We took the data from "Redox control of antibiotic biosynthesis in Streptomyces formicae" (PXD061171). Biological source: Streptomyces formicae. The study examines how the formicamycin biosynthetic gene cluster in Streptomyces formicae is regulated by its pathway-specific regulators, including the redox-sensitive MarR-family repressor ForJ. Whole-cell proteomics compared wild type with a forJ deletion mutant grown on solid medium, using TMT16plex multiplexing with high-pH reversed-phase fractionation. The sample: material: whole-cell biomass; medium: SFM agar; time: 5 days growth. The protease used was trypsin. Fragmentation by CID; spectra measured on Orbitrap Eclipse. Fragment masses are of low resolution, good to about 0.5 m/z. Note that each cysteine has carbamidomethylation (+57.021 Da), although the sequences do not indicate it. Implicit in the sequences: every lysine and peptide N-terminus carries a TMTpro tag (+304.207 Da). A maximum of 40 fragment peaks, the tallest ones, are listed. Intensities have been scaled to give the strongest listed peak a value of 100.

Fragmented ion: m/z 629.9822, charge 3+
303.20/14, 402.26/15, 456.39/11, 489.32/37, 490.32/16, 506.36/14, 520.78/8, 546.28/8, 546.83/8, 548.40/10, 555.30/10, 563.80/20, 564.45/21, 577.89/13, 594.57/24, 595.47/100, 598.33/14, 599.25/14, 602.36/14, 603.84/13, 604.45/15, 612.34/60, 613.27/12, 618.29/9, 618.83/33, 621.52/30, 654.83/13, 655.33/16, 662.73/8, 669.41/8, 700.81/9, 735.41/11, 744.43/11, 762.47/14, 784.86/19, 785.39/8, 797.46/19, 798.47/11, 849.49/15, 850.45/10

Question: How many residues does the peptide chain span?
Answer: Residues: 14.

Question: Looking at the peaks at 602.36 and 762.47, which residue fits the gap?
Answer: Gap of 160.11 observed, consistent with residue mass 160.03 for cysteine (C) with carbamidomethylation.

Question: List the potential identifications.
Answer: {"SNYQGGQSCISVQR": 0.99}

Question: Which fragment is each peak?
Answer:
y2	303.20
y3	402.26
y4	489.32
y4 iso1	490.32
b2	506.36
y10^2+	546.28
b8^2+	563.80
y5	602.36
b3	669.41
y6	762.47
b4	797.46
b4 iso1	798.47
y7	849.49
y7 iso1	850.45